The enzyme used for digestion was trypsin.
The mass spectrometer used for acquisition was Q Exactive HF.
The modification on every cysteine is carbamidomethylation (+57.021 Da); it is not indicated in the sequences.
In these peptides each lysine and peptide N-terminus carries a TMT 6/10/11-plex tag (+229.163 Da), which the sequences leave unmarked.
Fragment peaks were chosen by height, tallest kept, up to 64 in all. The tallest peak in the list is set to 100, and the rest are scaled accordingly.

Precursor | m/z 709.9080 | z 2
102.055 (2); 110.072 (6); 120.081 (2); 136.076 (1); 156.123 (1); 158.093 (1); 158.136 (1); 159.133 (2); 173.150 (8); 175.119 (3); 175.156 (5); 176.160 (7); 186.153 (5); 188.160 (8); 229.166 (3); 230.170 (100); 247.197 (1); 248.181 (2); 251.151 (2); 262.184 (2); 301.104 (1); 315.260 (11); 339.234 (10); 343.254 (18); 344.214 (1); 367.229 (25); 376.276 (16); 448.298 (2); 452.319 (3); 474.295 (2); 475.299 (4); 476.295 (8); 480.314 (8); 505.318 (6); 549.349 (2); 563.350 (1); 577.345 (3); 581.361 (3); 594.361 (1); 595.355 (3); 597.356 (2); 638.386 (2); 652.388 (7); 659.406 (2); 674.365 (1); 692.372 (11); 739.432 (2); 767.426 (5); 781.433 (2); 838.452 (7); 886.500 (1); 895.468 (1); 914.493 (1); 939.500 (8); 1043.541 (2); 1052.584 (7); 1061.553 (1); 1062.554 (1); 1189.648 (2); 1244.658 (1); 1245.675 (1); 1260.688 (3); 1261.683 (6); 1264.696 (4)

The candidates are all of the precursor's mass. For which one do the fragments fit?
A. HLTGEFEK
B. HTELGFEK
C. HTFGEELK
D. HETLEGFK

A; HLTGEFEK. Matched b and y ion counts: 14 for A, 8 for B, 4 for C and 4 for D.

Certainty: 0.99
Explained peaks:
230.170 → whole tag
367.229 → b1
376.276 → y1
339.234 → a1
939.500 → y6
480.314 → b2
652.388 → y3
1052.584 → y7
838.452 → y5
505.318 → y2
110.072 → Imm-H
767.426 → b5
581.361 → b3
452.319 → a2
739.432 → a5
638.386 → b4
1043.541 → b7
781.433 → y4
102.055 → Imm-E
120.081 → Imm-F
886.500 → a6
914.493 → b6
563.350 → b3-H2O